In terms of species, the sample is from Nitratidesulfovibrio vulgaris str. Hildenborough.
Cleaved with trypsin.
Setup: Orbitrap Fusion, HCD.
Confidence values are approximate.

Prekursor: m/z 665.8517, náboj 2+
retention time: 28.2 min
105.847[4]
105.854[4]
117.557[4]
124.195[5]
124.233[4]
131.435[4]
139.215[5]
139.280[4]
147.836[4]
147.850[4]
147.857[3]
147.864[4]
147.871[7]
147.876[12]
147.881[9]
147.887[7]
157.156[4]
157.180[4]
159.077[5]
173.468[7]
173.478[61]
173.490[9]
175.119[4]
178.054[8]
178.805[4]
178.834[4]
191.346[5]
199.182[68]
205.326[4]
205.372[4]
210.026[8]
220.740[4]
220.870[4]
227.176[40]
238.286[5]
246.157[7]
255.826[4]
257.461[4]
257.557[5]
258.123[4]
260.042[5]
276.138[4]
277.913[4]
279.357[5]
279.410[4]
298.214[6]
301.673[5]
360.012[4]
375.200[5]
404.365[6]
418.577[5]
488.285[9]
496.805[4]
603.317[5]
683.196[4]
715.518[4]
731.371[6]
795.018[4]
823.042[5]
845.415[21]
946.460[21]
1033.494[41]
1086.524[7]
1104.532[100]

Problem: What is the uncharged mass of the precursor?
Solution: Take the m/z, subtract 1.00728, multiply what remains by 2, and you get 1329.689 Da.

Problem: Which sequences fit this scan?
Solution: IIASTNQDLEAR (confident)

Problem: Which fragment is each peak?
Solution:
159.08 → int AS
175.12 → y1
199.18 → a2
227.18 → b2
246.16 → y2
298.21 → b3
375.20 → y3
488.29 → y4
603.32 → y5
731.37 → y6
845.42 → y7
946.46 → y8
1033.49 → y9
1086.52 → y10-H2O
1104.53 → y10